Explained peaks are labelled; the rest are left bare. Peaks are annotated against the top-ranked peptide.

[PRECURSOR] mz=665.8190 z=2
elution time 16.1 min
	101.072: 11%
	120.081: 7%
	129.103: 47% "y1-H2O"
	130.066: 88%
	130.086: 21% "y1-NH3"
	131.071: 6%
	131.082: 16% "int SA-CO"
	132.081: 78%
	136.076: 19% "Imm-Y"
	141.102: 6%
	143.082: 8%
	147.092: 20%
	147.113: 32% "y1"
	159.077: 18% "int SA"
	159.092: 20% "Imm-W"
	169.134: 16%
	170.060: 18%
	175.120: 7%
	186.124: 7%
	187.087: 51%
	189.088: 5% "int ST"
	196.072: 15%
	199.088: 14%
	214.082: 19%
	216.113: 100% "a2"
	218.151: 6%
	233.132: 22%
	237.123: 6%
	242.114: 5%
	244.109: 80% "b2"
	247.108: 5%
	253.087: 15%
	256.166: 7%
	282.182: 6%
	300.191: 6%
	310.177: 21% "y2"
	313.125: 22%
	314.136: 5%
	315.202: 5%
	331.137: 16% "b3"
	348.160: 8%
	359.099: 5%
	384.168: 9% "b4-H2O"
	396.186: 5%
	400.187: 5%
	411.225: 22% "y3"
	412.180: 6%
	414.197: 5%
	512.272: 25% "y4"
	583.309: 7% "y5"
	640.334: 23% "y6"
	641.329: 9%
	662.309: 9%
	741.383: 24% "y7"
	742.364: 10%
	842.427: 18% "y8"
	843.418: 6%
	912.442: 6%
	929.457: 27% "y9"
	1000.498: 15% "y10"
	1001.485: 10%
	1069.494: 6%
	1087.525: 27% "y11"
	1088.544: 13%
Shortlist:
#1 GWSASTTGATTYK | secure
Modified residues: none; Elemental formula: C58H87N15O21; Explained intensity: 50%; Cleavages seen: 11 of 12; Protein: Adenylosuccinate synthetase (purA, A0A0K2GHK8); Measured neutral mass: 1329.623 Da; Order not shown by the fragments: G1-W2

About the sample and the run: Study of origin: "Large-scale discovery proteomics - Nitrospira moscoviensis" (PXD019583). Organism(s): Nitrospira moscoviensis. The sample: strain: M-1; genome: NZ_CP011801.1; material: cells; medium: NOB mineral salts medium with nitrite; setting: membrane bioreactor, steady state; extract: membrane protein fraction (DDM solubilised). Peptides were produced with trypsin as the protease. Which instrument? Q Exactive.